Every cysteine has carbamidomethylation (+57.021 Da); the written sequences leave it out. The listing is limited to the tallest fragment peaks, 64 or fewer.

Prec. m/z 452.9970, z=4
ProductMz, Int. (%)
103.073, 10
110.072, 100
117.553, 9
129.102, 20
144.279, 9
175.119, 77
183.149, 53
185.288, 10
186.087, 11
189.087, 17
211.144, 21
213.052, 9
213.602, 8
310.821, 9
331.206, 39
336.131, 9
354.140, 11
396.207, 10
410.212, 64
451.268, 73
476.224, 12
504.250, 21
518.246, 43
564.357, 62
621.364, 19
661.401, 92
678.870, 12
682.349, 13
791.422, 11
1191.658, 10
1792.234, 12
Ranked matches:
* SEHKLSTDHIPILYR - 99%
Modified residues: none
Precursor mass error: +0.4 ppm
Backbone bonds with an ion: 7 of 14
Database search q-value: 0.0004
Species: Homo sapiens
Order not shown by the fragments: S1-H3, K4-S6, T7-H9, L13-Y14
What each peak is: {"110.072": "Imm-H", "661.401": "y5+", "175.119": "y1+", "451.268": "y3+", "564.357": "y4+", "183.149": "int. IP-CO", "518.246": "b9++", "331.206": "y5++", "211.144": "int. IP", "189.087": "a2+", "682.349": "b6+", "354.140": "b3+", "336.131": "b3-H2O+"}

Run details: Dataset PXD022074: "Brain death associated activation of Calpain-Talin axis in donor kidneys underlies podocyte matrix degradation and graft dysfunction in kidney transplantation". organism=Homo sapiens. The sample: run type: fraction series; material: kidney cortex biopsy, pooled; fraction: gel slice 10. The digesting enzyme was trypsin. MS/MS acquired on Q Exactive HF.